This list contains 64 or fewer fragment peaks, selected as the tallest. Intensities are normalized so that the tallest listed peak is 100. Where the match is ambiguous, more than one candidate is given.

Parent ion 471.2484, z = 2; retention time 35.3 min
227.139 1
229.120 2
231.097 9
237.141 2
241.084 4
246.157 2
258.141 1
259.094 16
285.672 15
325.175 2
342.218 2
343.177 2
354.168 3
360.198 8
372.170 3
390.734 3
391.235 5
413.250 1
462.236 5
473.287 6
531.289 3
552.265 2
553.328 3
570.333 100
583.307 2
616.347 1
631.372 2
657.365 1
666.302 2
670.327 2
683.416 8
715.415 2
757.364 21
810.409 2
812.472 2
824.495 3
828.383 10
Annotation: 231.097: a2, 241.084: b2-18, 259.094: b2, 285.672: y4^2+, 354.168: b3-18, 570.333: y4, 683.416: y5
Call: EEIYFLK
Confidence in the match: speculative
Neutral mass: 940.482 Da

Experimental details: The origin of the sample is Oncorhynchus mykiss. Experimental condition: material: posterior intestinal mucosa; treatment: mock exposure (sterile tryptic soya broth); time: 3 days post exposure; extract: FASP tryptic digest. Digested with trypsin. The mass spectrometer was TripleTOF 5600.